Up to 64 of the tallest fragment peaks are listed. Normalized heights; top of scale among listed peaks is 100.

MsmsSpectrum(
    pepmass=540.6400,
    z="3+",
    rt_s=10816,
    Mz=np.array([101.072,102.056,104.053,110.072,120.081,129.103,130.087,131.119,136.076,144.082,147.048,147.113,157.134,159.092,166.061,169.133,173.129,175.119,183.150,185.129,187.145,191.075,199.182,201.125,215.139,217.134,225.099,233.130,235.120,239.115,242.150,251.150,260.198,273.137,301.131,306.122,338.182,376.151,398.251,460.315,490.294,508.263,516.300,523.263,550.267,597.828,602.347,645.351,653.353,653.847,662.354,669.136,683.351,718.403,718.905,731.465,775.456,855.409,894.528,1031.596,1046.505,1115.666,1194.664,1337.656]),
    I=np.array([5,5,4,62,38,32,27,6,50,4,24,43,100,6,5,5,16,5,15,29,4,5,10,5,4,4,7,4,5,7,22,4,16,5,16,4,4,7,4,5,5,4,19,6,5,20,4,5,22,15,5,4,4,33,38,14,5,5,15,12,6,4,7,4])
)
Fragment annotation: y1 = 147.11, y2 = 260.20, y3(2+) = 187.15, y4 = 460.32, y7 = 731.47, y8 = 894.53, y9 = 1031.60, y9(2+) = 516.30, y10 = 1194.66, y10(2+) = 597.83, y12(2+) = 718.40, b2 = 185.13, y1-18 = 129.10, y1-17 = 130.09, y11-17(2+) = 653.35, a2 = 157.13, internal LS-28 = 173.13, internal LS = 201.13, internal TL = 215.14, internal LQ = 242.15, internal YH-28 = 273.14, internal YH = 301.13, immonium Q = 101.07, immonium H = 110.07, immonium Y = 136.08, y12(2+) 13C = 718.91
Rank 1: ALLQYHYGTLSLLK
Chance of being right: 90%
Not ruled out: none
PTMs: none
Calculated monoisotopic mass: 1618.9083 Da
Explained intensity: 70%
Protein: ER membrane protein complex subunit 1 (EMC1, Q8N766)
Species: Homo sapiens

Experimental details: Sample origin: Homo sapiens. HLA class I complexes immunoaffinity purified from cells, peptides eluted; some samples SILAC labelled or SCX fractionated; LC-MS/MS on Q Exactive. Recorded for this sample: material: cells; extract: HLA class I bound peptides (immunoprecipitation); fraction: SCX fraction 3. These are HCD spectra.